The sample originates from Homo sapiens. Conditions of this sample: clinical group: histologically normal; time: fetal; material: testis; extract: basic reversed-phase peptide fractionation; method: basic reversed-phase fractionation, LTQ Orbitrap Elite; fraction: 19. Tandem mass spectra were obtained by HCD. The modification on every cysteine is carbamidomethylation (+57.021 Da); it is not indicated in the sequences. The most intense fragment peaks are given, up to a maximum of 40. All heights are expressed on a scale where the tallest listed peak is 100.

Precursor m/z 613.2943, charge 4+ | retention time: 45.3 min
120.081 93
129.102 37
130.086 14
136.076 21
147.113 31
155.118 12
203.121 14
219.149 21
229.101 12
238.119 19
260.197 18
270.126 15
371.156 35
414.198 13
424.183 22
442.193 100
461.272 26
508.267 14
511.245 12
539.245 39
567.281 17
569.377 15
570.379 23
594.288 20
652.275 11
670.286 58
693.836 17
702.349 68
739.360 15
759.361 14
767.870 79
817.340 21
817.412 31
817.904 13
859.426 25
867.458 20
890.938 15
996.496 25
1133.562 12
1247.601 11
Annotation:
  120.08 F immonium
  129.10 y_1-H2O
  130.09 y_1-NH3
  136.08 Y immonium
  147.11 y_1
  229.10 int(PM)
  238.12 b_3-H2O
  260.20 y_2
  371.16 b_4
  414.20 a_5
  424.18 b_5-H2O
  442.19 b_5
  461.27 y_4
  539.25 b_6
  567.28 y_9++
  594.29 y_15+++
  652.28 b_7-H2O
  670.29 b_7
  693.84 y_12-NH3++
  702.35 y_12++
  739.36 y_6
  759.36 y_13-NH3++
  767.87 y_13++
  867.46 y_7
  890.94 y_15++
  996.50 y_8
  1133.56 y_9
  1247.60 y_10
Proposed peptide: PSADAPMFVMGVNHEKYDNSLK
Estimated probability: 99%
Alternatives: none in contention
PTMs: none; Chemical formula: C107H164N28O34S2; Calculated mass: 2449.1406 Da; Backbone bonds with an ion: 14 of 21; From protein: Glyceraldehyde-3-phosphate dehydrogenase (GAPDH, P04406)